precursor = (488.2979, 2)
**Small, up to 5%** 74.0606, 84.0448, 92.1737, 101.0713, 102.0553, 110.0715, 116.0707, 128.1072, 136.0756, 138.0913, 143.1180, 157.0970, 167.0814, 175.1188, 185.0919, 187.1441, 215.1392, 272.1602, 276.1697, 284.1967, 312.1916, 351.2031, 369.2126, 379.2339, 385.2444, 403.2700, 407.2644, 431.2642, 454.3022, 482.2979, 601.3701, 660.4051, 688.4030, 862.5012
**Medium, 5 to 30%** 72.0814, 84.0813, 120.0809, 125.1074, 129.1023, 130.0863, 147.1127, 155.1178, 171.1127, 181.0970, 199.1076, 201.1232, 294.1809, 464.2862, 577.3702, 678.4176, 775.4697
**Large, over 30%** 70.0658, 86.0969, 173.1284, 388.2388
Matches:
1) LSPTLGLFK, 0.99
Calculated mass: 974.5801 Da; Cleavages seen: 8 of 8; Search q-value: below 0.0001; Species: Aliivibrio salmonicida; Residues whose order the peaks leave open: none
Explained peaks:
70.0658,imm. P
74.0606,imm. T
84.0813,imm. K-NH3
86.0969,imm. L/I
120.0809,imm. F
129.1023,y1-H2O
130.0863,y1-NH3
143.1180,LG-CO internal
147.1127,y1
157.0970,SP-CO internal
167.0814,SP-H2O internal
171.1127,LG internal
173.1284,a2
181.0970,PT-H2O internal
185.0919,SP internal
187.1441,TL-CO internal
199.1076,PT internal
201.1232,b2
215.1392,TL internal
272.1602,TLG internal
276.1697,y2-H2O
284.1967,LGL internal
294.1809,y2
312.1916,PTL internal
369.2126,PTLG internal
379.2339,y7-H2O(2+)
385.2444,TLGL internal
388.2388,y7(2+)
407.2644,y3
431.2642,LGLF internal
464.2862,y4
482.2979,PTLGL internal
577.3702,y5
660.4051,y6-H2O
678.4176,y6
775.4697,y7
862.5012,y8

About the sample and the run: Sample: Aliivibrio salmonicida LFI1238. Conditions of this sample: strain: LFI1238; medium: minimal medium with 1% beta-chitin as sole carbon source; time: mid-exponential phase. Protease: trypsin. Precursors were fragmented using HCD; instrument: Q Exactive.